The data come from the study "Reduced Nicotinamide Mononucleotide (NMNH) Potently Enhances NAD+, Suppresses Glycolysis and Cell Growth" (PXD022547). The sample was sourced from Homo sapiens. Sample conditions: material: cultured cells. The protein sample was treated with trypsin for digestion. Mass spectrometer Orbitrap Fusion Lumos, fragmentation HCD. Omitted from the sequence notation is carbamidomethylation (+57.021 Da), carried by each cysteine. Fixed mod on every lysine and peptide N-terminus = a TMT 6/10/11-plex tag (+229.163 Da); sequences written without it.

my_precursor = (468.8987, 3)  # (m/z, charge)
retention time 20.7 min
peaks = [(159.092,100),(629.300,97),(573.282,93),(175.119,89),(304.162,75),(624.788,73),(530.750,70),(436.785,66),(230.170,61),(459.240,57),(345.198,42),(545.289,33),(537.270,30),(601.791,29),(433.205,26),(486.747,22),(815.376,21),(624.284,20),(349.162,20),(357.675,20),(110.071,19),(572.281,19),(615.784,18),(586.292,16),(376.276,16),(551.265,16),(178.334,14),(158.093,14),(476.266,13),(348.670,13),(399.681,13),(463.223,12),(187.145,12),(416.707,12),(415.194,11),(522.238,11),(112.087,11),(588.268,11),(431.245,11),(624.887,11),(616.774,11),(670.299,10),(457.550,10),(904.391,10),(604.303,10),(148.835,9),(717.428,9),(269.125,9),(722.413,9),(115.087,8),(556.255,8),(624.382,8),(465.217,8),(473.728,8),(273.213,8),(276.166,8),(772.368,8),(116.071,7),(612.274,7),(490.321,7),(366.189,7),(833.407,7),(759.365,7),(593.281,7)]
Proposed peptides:
  DNNWGREER (prob. 99%)
Elemental formula: C55[13C]4H90N19[15N]O20
Theoretical neutral mass: 1403.6745 Da
Error: -0.1 ppm
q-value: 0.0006
Protein: Galectin-3 (LGALS3, P17931)
Location: 178-186
Taxon: Homo sapiens
Measured neutral mass: 1403.674 Da
Stretches of unproven order: G5-R6
Fragment ions: 159.092 is imm(W) | 629.300 is y5-NH3+ | 573.282 is b3+ | 175.119 is y1+ | 304.162 is y2+ | 530.750 is y8++ | 230.170 is tag ion | 459.240 is b2+ | 345.198 is b1+ | 545.289 is a3+ | 433.205 is y3+ | 486.747 is b6++ | 815.376 is y6-NH3+ | 572.281 is y4-NH3+ | 615.784 is b8++ | 551.265 is b7++ | 158.093 is y1-NH3+ | 463.223 is precursor-NH3+++ | 416.707 is y6++ | 415.194 is y3-H2O+ | 522.238 is y8-NH3++ | 112.087 is imm(R-NH3) | 431.245 is a2+ | 556.255 is b3-NH3+ | 465.217 is y7-NH3++ | 473.728 is y7++ | 759.365 is b4+